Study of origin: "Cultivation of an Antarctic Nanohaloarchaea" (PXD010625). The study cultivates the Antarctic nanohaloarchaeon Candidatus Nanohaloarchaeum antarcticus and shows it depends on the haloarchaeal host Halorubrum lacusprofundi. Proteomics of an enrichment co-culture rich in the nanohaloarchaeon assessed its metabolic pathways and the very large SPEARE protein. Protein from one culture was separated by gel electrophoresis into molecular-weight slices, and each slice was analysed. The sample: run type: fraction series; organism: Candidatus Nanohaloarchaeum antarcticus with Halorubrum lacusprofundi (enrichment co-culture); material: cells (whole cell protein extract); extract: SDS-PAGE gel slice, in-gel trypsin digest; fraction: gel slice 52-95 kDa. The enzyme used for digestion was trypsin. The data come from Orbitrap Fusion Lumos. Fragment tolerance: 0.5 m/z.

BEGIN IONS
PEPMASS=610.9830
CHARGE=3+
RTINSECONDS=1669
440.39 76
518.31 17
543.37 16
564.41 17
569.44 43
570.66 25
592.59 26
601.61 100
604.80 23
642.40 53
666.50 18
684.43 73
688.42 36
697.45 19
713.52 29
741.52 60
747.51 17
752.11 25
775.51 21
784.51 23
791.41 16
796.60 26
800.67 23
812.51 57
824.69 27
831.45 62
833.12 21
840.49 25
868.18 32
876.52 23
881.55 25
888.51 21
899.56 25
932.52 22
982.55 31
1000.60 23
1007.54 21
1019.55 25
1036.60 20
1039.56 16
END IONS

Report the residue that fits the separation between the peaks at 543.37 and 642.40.
The peaks are 99.03 apart, matching valine (V) with residue mass 99.07.

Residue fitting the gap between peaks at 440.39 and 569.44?
Observed difference: 129.05. Matching residue: glutamate (E). Residue mass: 129.04.

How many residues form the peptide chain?
Residue count: 17.

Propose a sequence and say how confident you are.
* TVRGEVVASTFDEPPAR | confident, 99%

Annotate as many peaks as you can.
440.39 y4 | 543.37 b5 | 569.44 y5 | 642.40 b6 | 684.43 y6 | 713.52 a7 | 741.52 b7 | 784.51 b15-H2O^2+ or a8 | 812.51 b8 | 831.45 y7 | 881.55 b9-H2O | 899.56 b9 | 932.52 y8 | 982.55 b10-H2O | 1000.60 b10 | 1019.55 y9

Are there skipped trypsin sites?
1, C-terminal to R3.

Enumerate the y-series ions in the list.
y4, y5, y6, y7, y8 and y9.

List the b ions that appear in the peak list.
b5, b6, b7, b8, b9 and b10.